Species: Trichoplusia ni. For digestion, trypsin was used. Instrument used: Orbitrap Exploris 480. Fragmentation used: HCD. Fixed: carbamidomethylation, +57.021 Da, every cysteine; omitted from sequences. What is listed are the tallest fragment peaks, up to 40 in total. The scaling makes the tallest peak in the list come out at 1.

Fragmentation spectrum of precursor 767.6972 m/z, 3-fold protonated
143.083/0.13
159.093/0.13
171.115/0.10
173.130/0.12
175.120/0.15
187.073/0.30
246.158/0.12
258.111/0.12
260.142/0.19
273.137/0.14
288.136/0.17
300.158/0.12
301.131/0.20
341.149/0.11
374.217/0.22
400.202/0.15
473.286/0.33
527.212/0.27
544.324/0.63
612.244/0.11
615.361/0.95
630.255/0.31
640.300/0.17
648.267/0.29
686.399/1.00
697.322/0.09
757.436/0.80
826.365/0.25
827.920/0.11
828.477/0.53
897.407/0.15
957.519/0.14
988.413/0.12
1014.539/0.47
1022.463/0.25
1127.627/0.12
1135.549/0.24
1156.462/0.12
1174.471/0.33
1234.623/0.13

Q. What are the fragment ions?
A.
y7 686.399
y6 615.361
y8 757.436
y5 544.324
y9 828.477
y11 1014.539
y4 473.286
b12 1174.471
b6-18 630.255
int. GE 187.073
b6 648.267
int. PGGEGE 527.212
y3 374.217
a2 260.142
b2 288.136
y1 175.120
y10 957.519
int. AA 143.083
Imm-W 159.093
b12-18 1156.462
int. GEL 300.158
y2 246.158
y12 1127.627
int. GEA 258.111
b10 988.413
int. EPGG 341.149
int. LG 171.115

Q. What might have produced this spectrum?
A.
* TWGSSEPGGEGELGEAAAAAVQAR [almost certain]

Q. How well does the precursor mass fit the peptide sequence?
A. Error +1.2 ppm vs. calculated m/z 767.6962.

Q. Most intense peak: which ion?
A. The annotation at m/z 686.399 is y7, which stands for the last 7 residues (AAAVQAR), charge 1+.

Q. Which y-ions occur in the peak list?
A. y1, y2, y3, y4, y5, y6, y7, y8, y9, y10, y11 and y12.